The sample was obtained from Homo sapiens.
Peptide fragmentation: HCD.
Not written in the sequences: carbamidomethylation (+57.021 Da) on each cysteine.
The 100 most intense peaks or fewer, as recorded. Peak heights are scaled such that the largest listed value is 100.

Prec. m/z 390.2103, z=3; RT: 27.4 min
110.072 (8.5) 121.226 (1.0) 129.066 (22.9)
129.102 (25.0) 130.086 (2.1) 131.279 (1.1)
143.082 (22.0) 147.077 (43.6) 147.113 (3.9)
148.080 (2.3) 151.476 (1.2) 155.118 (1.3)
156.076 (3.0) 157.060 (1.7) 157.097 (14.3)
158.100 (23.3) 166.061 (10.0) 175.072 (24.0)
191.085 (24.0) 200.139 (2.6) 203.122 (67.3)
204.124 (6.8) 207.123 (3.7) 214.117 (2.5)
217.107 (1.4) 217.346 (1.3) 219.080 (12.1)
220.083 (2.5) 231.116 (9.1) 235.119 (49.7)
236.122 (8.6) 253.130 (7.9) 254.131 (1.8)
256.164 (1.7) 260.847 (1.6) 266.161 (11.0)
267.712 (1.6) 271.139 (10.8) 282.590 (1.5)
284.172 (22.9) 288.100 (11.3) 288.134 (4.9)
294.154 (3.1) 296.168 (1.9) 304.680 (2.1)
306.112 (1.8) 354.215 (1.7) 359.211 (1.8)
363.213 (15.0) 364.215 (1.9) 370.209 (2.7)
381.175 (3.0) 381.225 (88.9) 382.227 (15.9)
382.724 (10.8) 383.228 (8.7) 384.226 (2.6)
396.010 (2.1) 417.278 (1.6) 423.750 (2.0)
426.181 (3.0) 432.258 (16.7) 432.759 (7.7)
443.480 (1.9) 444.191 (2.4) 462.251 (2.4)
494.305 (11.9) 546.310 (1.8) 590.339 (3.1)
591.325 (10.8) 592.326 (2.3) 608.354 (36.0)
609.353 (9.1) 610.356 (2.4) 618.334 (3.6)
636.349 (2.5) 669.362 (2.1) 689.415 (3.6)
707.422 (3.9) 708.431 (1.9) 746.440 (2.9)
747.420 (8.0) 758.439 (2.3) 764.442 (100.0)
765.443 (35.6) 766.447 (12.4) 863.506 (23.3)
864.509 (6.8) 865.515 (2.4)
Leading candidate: SSMVGVNLPHK
Match probability: 99%
Formula: C50H85N15O15S
Monoisotopic mass: 1167.6070 Da
Mass error: +1.7 ppm
Matched intensity: 83%
Cleavages seen: 9 of 10
Taxon: Homo sapiens
Order taken from the database: none
Labelled peaks:
764.442,y7+
381.225,y3+
203.122,internal-MV-CO
235.119,internal-PH
147.077,a2+
608.354,y5+
765.443,y7+ isotope
129.102,y1-H2O+
191.085,internal-SM-CO
175.072,b2+
863.506,y8+
284.172,y2+
432.258,y8++
382.227,y3+ isotope
363.213,y3-H2O+
157.097,internal-VG
766.447,y7+ 2nd isotope
219.080,internal-SM
494.305,y4+
288.100,b3-H2O+
266.161,y2-H2O+
271.139,internal-GVN
591.325,y5-NH3+
609.353,y5+ isotope
231.116,internal-MV
383.228,y3+ 2nd isotope
236.122,internal-PH isotope
110.072,Imm-H
747.420,y7-NH3+
432.759,y8++ isotope
204.124,internal-MV-CO isotope
864.509,y8+ isotope
707.422,y6+
147.113,y1+
207.123,internal-PH-CO
370.209,internal-VGVN
384.226,internal-GVNL
220.083,internal-SM isotope
214.117,internal-VN
444.191,b5-H2O+
610.356,y5+ 2nd isotope
865.515,y8+ 2nd isotope
592.326,y5-NH3+ isotope
148.080,a2+ isotope
304.680,y5++
130.086,y1-NH3+
423.750,y8-NH3++
364.215,y3-H2O+ isotope
708.431,y6+ isotope
296.168,y5-NH3++
306.112,b3+
354.215,y6++
157.060,b2-H2O+
256.164,internal-VGV